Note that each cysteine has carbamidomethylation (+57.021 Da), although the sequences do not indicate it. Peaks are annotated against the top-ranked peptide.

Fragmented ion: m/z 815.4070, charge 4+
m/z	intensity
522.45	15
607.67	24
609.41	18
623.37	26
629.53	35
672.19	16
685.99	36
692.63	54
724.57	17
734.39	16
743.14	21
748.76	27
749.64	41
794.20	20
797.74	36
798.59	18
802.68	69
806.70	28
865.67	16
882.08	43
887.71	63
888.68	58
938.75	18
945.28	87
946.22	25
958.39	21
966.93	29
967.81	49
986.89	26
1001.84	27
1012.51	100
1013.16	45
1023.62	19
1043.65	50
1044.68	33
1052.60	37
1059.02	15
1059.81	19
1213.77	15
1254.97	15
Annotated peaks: 609.41 y5, 724.57 y6 +D, 887.71 y7 +Y, 1043.65 y9 +GV, 522.45 y9^2, 1213.77 y11 +GL, 607.67 y11^2, 692.63 y13^2 +GI, 806.70 y15^2 +DL, 945.28 y17^2 +NY, 1001.84 y18^2 +I, 1059.02 y19^2 +D, 1254.97 y22^2 +DFE, 1012.51 y27^3, 623.37 b6, 629.53 b11^2, 685.99 b12^2 +I, 743.14 b13^2 +N, 882.08 b15^2 +YD, 938.75 b16^2 +L, 966.93 b17^2 +G, 1023.62 b18^2 +I, 1044.68 y9 M+1
Candidate sequences:
* SHGDLIKDFEDINYDLGIGLGVYDIHSPR (99%)
Elemental formula: C146H220N38O47
Backbone bonds with an ion: 16 of 28
Precursor neutral mass: 3257.599 Da
Residues the ladder does not order: S1-H2, G3-I6, D8-E10, G19-L20, G21-V22, I25-R29

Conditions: The biological material was derived from Staphylococcus aureus subsp. aureus str. Newman. Sample conditions: strain: Newman; material: cells; medium: chemically defined medium without methionine; treatment: methionine addition after methionine deprivation; dose: 10 mM methionine. Digested with trypsin. MS2 resolution: low (0.5 m/z tolerance).